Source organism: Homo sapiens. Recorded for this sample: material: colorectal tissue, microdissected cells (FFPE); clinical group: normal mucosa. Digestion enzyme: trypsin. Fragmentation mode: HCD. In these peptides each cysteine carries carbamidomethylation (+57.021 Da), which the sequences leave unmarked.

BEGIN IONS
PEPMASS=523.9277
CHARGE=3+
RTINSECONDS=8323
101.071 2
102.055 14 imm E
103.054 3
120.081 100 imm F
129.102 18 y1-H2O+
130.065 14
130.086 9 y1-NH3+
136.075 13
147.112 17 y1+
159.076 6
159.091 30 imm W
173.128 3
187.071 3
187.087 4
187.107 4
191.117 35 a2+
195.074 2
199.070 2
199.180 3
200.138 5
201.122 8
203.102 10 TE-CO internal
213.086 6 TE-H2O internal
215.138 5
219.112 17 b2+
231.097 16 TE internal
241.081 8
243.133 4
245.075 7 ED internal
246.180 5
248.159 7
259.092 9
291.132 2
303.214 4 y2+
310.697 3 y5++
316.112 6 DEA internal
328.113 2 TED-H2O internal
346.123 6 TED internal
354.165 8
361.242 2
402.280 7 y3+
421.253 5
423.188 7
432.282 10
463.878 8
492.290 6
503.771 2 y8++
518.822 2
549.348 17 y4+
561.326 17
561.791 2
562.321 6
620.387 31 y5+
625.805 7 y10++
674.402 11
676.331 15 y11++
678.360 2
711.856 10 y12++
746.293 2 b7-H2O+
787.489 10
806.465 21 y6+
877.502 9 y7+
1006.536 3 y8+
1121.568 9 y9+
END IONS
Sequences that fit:
1. FATEDEAWAFVRK [confident, 99%]
PTMs: none
Monoisotopic mass: 1568.7623 Da
Precursor mass error: -0.7 ppm
Bonds covered: 12 of 12
Organism: Homo sapiens
Measured neutral mass: 1568.761 Da
Order not fixed by the main ion series: none